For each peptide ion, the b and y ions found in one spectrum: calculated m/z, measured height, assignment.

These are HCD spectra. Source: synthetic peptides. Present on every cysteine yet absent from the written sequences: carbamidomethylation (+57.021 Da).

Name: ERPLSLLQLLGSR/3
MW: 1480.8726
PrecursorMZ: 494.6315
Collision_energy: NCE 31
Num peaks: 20
175.119 11 y1
216.632 3 y4^2
262.151 5 y2
273.174 1 y5^2
286.151 5 b2
319.172 67 y3
348.706 6 b6^2
405.248 7 b7^2
432.257 78 y4
469.277 9 b8^2
496.288 4 b4
525.819 3 b9^2
545.341 74 y5
583.320 27 b5
673.399 58 y6
696.404 100 b6
786.483 7 y7
809.488 37 b7
937.547 34 b8
1050.631 8 b9

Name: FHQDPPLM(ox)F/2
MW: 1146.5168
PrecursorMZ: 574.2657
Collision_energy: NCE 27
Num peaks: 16
166.086 17 y1
285.135 23 b2
313.122 57 y2
361.666 48 b6^2
413.193 9 b3
418.208 27 b7^2
426.206 4 y3
491.726 53 b8^2
523.258 7 y4
528.220 51 b4
620.311 24 y5
625.273 28 b5
722.326 6 b6
835.410 100 b7
863.397 1 y7
982.445 17 b8

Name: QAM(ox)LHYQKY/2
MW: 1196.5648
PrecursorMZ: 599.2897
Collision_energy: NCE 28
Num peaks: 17
182.081 48 y1
200.103 16 b2
310.176 100 y2
347.138 19 b3
369.682 10 y5^2
438.235 19 y3
460.222 16 b4
499.742 94 y7^2
508.753 45 b8^2
535.260 19 y8^2
601.298 45 y4
738.357 48 y5
760.345 23 b6
851.441 26 y6
888.403 42 b7
998.476 35 y7
1069.514 13 y8

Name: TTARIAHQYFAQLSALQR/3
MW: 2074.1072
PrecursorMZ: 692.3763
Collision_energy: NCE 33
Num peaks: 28
175.119 18 y1
203.103 2 b2
303.178 3 y2
376.214 20 b7^2
416.262 35 y3
430.241 4 b4
440.243 100 b8^2
487.299 11 y4
521.775 45 b9^2
543.325 3 b5
574.331 42 y5
595.309 24 b10^2
614.362 23 b6
630.828 18 b11^2
687.415 37 y6
694.857 11 b12^2
751.421 63 b7
815.473 35 y7
879.480 10 b8
886.510 53 y8
901.495 12 y15^2
937.013 4 y16^2
987.537 1 y17^2
1033.579 39 y9
1042.543 5 b9
1196.642 23 y10
1260.648 3 b11
1324.701 3 y11

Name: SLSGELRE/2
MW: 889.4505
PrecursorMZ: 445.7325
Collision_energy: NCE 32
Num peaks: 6
201.123 14 b2
304.162 2 y2
417.246 16 y3
546.288 4 y4
603.310 16 y5
690.342 100 y6